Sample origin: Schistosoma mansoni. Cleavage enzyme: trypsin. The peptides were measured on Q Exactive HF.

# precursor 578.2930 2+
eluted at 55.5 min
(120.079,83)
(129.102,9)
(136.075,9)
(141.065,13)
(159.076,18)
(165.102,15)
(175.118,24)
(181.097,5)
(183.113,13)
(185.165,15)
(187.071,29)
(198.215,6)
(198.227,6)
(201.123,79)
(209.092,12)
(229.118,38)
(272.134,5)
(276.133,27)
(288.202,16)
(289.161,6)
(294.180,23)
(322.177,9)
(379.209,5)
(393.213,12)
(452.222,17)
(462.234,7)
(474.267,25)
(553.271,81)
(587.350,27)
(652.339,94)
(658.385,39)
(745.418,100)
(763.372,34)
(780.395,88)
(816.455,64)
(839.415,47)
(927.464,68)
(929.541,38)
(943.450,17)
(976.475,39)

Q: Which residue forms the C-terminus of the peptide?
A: That is arginine (R).

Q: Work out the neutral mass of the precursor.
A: Evaluating 2 × (m/z − 1.00728) gives 1154.571 Da.

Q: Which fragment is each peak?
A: immonium F (120.079), immonium Y (136.075), y1 (175.118), a2 (201.123), b2 (229.118), y2-NH3 (272.134), internal-FQ (276.133), y2 (289.161), y3 (452.222), y4 (553.271), y5 (652.339), y6-NH3 (763.372), y6 (780.395), y7 (927.464)

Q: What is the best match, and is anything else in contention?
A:
#1 DLFQVTYNR, probability 0.99
Another precursor seems to contribute: EPLASALGELR, charge 2, m/z 578.32; its peaks: y2 (288.202), y4 (474.267), y5 (587.350), y6 (658.385), y7 (745.418), y8 (816.455), y9 (929.541)